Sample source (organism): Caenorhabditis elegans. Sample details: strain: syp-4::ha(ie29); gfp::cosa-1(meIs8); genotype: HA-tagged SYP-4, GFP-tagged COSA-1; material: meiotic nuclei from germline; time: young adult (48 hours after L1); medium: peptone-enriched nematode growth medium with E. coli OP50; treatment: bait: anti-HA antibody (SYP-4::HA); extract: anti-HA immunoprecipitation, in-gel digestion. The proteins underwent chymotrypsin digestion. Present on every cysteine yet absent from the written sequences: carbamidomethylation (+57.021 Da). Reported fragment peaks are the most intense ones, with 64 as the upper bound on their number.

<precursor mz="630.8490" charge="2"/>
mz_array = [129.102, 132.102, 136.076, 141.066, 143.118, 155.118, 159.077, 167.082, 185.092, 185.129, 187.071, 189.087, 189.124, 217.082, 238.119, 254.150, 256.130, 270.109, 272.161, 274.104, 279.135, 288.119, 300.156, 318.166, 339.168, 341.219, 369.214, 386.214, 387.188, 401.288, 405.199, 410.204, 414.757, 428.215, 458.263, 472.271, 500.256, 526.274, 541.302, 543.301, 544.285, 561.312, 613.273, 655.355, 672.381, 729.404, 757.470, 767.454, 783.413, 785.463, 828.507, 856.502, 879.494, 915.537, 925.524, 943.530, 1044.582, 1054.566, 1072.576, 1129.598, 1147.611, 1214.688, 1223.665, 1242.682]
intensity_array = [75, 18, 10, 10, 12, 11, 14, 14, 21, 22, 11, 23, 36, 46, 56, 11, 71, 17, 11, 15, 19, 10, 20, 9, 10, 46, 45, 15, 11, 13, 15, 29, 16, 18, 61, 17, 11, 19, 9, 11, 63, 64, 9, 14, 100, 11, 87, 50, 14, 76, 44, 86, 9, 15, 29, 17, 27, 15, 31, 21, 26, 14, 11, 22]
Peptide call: RTQGTKIASEGL
Assignment confidence: 99%
Runners-up: none
Mods: none
Intensity explained: 51%
Bonds covered: 8 of 11
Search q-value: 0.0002
Observed mass: 1259.683 Da
Specificity: one end was not made by the enzyme
Residues whose order the peaks leave open: R1-Q3, G4-T5
Marked peaks:
132.102: y1
189.124: y2
318.166: y3
405.199: y4
386.214: b3
544.285: b5
672.381: b6
785.463: b7
856.502: b8
943.530: b9
472.271: b9²⁺
1072.576: b10
1129.598: b11
300.156: y3-H2O
387.188: y4-H2O
526.274: b5-H2O
655.355: b6-NH3
767.454: b7-H2O
925.524: b9-H2O
1054.566: b10-H2O
757.470: a7
828.507: a8
915.537: a9
1044.582: a10
254.150: int. IAS-H2O
270.109: int. ASE-H2O
272.161: int. IAS
274.104: int. SEG
288.119: int. ASE